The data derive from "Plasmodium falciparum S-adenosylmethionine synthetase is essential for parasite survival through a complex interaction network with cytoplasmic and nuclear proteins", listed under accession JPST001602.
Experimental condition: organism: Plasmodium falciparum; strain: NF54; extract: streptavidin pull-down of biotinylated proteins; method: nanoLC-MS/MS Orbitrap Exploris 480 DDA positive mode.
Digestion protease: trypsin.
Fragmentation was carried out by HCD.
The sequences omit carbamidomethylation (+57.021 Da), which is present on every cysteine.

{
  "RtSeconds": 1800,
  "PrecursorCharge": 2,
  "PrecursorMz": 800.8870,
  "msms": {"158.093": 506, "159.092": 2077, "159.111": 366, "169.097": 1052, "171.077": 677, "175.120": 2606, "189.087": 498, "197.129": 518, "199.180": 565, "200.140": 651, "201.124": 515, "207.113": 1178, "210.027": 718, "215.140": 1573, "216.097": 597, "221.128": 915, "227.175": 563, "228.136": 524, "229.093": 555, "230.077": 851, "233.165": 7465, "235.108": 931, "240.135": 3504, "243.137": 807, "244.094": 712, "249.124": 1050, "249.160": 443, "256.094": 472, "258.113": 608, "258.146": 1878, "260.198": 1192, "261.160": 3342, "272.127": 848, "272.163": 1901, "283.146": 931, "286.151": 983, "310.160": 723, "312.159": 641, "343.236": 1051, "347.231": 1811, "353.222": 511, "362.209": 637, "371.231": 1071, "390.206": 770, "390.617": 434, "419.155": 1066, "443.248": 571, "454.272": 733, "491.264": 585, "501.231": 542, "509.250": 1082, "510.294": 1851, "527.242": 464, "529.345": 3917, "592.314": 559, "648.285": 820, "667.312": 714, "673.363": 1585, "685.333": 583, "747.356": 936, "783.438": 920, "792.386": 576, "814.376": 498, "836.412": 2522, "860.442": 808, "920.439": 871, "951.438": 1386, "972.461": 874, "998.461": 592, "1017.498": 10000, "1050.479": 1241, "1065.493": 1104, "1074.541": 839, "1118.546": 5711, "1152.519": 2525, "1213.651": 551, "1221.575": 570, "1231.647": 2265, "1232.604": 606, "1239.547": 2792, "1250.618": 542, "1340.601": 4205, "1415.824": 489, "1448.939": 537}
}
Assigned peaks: 260.198 y(2), 347.231 y(3), 510.294 y(4), 673.363 y(5), 836.412 y(6), 951.438 y(7), 1065.493 y(8), 1152.519 y(9), 1239.547 y(10), 1340.601 y(11), 261.160 b(2), 362.209 b(3), 233.165 a(2)
Interpretation: LFTSSNDYYYSLK, probability 0.90
Chemical formula: C75H105N15O24
Calculated mass: 1599.7457 Da
Further peaks fit a co-eluting peptide: VSALLTPAEQTGTWK (2+, m/z 801.43): 258.146 b(3), 371.231 b(4), 491.264 y(4), 592.314 y(5), 1017.498 y(9), 1118.546 y(10)